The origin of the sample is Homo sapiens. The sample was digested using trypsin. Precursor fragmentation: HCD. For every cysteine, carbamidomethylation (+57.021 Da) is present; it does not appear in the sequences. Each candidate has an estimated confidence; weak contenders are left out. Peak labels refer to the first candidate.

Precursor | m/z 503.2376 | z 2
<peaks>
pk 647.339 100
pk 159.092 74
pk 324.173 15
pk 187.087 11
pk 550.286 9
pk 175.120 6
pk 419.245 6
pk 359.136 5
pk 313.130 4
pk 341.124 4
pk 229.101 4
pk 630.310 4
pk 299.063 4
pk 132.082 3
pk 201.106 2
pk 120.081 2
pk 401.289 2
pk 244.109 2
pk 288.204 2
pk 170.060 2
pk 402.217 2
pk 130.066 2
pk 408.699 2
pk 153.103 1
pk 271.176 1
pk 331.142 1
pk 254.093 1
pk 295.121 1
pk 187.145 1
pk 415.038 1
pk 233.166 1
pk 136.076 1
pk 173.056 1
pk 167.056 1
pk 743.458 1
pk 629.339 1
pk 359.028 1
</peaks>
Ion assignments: 175.12 -> y1 +R, 288.20 -> y2 +L, 419.25 -> y3 +M, 550.29 -> y4 +M, 647.34 -> y5 +P, 324.17 -> y5^2, 173.06 -> b2 +DG, 359.14 -> b3 +W, 271.18 -> y2-NH3, 402.22 -> y3-NH3, 630.31 -> y5-NH3, 408.70 -> y6-NH3^2, 341.12 -> b3-H2O, 331.14 -> a3, 201.11 -> internal-PM-CO, 229.10 -> internal-PM, 244.11 -> internal-GW, 159.09 -> imm(W)
Candidates, best first:
  DGWPMMLR (99%)
Modifications: none
Error: +3.4 ppm
Backbone bonds with an ion: 6 of 7
Organism: Homo sapiens